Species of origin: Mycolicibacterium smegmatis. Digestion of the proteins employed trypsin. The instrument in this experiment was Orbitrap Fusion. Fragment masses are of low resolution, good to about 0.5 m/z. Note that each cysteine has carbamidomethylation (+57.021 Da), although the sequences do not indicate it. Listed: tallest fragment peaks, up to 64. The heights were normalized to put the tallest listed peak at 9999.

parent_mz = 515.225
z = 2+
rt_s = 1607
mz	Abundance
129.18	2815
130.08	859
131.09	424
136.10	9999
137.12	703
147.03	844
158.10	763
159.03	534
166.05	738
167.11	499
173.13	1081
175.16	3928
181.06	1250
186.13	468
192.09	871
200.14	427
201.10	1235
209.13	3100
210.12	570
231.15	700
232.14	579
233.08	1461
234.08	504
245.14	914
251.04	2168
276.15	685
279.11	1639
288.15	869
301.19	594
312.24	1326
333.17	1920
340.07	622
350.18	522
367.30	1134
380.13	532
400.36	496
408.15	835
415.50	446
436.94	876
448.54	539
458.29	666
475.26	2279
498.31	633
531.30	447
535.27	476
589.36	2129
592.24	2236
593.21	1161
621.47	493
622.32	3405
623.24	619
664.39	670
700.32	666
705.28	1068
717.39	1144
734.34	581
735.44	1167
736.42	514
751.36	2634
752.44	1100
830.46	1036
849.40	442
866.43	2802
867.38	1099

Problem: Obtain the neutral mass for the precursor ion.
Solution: Neutral mass = 2 × (m/z − 1.00728) = 1028.435 Da.

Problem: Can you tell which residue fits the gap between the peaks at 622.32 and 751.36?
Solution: The gap is 129.04, which matches glutamate (E), residue mass 129.04.

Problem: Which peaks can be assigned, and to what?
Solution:
ion	m/z
y1	175.16
y2	312.24
y3	475.26
y4	622.32
y5	751.36
y6	866.43
b2	279.11
b3	408.15
y1-NH3	158.10
y3-NH3	458.29
y5-NH3	734.34
y6-NH3	849.40
b5-H2O	700.32
a2	251.04
a3	380.13
y4 iso1	623.24
y5 iso1	752.44
y6 iso1	867.38

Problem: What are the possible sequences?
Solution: YDEFYHR, 99%

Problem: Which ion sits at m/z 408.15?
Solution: m/z 408.15 is identified as b3, representing the first 3 residues (YDE), charge 1+.